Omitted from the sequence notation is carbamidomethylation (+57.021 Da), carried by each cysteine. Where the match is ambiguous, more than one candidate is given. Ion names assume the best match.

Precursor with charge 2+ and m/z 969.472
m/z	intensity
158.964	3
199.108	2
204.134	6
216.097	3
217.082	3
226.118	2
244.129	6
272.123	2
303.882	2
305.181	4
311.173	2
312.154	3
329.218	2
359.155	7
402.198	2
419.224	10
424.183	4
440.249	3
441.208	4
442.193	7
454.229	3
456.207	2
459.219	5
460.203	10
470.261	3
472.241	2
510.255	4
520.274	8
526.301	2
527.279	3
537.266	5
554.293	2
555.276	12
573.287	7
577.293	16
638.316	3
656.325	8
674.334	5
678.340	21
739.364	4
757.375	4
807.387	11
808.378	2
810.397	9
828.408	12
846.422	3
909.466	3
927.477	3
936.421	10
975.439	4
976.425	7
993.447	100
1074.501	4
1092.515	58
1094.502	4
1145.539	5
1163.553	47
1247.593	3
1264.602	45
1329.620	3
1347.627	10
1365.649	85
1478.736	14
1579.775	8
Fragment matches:
204.134  y2+
305.181  y3+
419.224  y4+
520.274  y5+
577.293  y6+
678.340  y7+
807.387  y8+
936.421  y9+
993.447  y10+
1092.515  y11+
1163.553  y12+
1264.602  y13+
1365.649  y14+
1478.736  y15+
1579.775  y16+
244.129  b3+
359.155  b4+
460.203  b5+
573.287  b6+
674.334  b7+
846.422  b9+
402.198  y4-NH3+
975.439  y10-H2O+
976.425  y10-NH3+
1074.501  y11-H2O+
1145.539  y12-H2O+
1347.627  y14-H2O+
226.118  b3-H2O+
442.193  b5-H2O+
555.276  b6-H2O+
656.325  b7-H2O+
757.375  b8-H2O+
828.408  b9-H2O+
927.477  b10-H2O+
216.097  TN internal
217.082  N[+0.9840]T internal
272.123  GVN[+0.9840] internal
Leading candidate: SGVN[+0.9840]TLTTAVGEETGTNTGK (confidence 0.99)
Elemental formula: C78H132N22O35; Bond coverage: 16 of 19; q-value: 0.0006; From protein: Uncharacterized protein (NVIE_016740, A0A060HS03); Protein positions: 882-901; Protein's organism: Nitrososphaera viennensis; Neutral mass: 1936.929 Da

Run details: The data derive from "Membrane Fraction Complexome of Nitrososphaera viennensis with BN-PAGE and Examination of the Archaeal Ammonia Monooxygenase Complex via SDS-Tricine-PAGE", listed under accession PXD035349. The sample derives from Nitrososphaera viennensis EN76. Sample conditions: strain: EN76; material: membrane fraction; medium: freshwater medium with ammonium chloride and pyruvate; setting: continuous bioreactor culture; extract: n-dodecyl-beta-D-maltoside solubilised membrane proteins, gel bands. Proteins were digested with trypsin. The instrument was Q Exactive HF. Fragments with a clear isotope pattern were recalculated as singly charged ions.